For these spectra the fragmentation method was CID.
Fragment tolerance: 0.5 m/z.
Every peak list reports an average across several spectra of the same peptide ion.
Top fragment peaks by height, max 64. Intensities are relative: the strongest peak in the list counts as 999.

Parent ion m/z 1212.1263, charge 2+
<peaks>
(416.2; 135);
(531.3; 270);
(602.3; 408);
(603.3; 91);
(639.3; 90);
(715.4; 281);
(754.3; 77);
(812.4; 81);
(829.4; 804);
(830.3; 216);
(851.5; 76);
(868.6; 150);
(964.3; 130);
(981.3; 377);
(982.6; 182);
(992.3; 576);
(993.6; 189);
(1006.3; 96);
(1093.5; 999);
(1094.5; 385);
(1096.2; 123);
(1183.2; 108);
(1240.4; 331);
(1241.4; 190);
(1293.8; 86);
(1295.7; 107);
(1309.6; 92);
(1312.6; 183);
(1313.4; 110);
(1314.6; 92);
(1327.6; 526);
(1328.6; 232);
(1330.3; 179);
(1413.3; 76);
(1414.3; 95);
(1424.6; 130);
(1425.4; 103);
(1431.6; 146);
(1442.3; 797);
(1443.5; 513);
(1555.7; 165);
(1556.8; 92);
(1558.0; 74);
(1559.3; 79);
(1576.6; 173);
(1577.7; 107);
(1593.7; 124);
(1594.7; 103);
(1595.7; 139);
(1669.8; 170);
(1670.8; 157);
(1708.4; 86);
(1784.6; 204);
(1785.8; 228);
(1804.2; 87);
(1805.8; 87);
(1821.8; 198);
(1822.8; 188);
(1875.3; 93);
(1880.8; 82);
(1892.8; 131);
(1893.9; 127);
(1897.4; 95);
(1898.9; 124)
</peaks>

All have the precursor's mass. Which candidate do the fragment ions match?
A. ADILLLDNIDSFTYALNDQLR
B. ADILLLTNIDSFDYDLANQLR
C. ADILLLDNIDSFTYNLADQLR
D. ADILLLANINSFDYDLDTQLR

Select C (ADILLLDNIDSFTYNLADQLR).

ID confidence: confident, 99%
Fragment ions: 416.2 -> y3 | 531.3 -> y4 | 602.3 -> y5 | 715.4 -> y6 | 829.4 -> y7 | 992.3 -> y8 | 1093.5 -> y9 | 1240.4 -> y10 | 1327.6 -> y11 | 1442.3 -> y12 | 1555.7 -> y13 | 1669.8 -> y14 | 1784.6 -> y15 | 639.3 -> b6 | 754.3 -> b7 | 868.6 -> b8 | 981.3 -> b9 | 1431.6 -> b13 | 1821.8 -> b16 | 1892.8 -> b17 | 812.4 -> y7-NH3 | 1309.6 -> y11-H2O | 1424.6 -> y12-H2O | 1880.8 -> y16-NH3 | 851.5 -> b8-NH3 | 964.3 -> b9-NH3 | 1312.6 -> b12-H2O | 1576.6 -> b14-H2O | 603.3 -> y5 M+1 | 830.3 -> y7 M+1 | 1094.5 -> y9 M+1 | 1241.4 -> y10 M+1 | 1313.4 -> b12-H2O M+1 | 1328.6 -> y11 M+1 | 1425.4 -> y12-H2O M+1 | 1443.5 -> y12 M+1 | 1556.8 -> y13 M+1 | 1670.8 -> y14 M+1 | 1822.8 -> b16 M+1 | 1893.9 -> b17 M+1